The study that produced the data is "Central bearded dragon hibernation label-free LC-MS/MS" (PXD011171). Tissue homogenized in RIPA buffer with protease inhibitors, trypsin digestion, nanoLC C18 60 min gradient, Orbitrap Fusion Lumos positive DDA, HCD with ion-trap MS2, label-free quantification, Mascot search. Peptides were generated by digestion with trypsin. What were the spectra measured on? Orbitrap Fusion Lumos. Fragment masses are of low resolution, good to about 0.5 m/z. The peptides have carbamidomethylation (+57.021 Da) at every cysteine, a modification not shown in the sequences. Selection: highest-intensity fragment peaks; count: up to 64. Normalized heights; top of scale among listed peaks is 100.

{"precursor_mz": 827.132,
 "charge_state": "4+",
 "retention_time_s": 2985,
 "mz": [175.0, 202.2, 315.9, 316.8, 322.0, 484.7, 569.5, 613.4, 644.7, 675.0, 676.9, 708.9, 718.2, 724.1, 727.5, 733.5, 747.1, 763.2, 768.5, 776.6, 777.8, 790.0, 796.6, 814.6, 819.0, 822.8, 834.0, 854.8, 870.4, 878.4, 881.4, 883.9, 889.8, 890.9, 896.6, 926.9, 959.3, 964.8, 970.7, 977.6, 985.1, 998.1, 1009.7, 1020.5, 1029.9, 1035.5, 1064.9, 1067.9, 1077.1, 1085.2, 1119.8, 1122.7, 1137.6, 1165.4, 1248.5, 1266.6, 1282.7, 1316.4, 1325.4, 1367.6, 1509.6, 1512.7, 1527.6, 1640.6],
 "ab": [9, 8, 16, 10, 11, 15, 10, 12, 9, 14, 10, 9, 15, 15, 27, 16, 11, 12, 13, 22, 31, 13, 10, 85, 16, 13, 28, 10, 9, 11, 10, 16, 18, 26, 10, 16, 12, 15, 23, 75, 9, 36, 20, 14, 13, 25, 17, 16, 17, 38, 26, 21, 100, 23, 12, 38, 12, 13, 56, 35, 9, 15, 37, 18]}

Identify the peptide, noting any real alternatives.
- NSLVDKPFAAKEDHLLCTECYSNEYSSK | confident, 99%

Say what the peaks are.
202.2 [b2], 569.5 [y9^2+], 613.4 [y5], 724.1 [b19^3+], 727.5 [y6], 814.6 [y7], 822.8 [precursor-H2O^4+], 883.9 [y22^3+], 977.6 [y8], 998.1 [y25^3+], 1020.5 [b18^2+], 1064.9 [y27^3+], 1067.9 [y17^2+], 1085.2 [b19^2+], 1137.6 [y9], 1165.4 [b20^2+], 1248.5 [y10-H2O], 1266.6 [y10], 1316.4 [y22-H2O^2+], 1325.4 [y22^2+], 1367.6 [y11], 1509.6 [y12-H2O], 1527.6 [y12], 1640.6 [y13]

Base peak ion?
m/z 1137.6 corresponds to y9, i.e. the last 9 residues (CYSNEYSSK), charge 1+.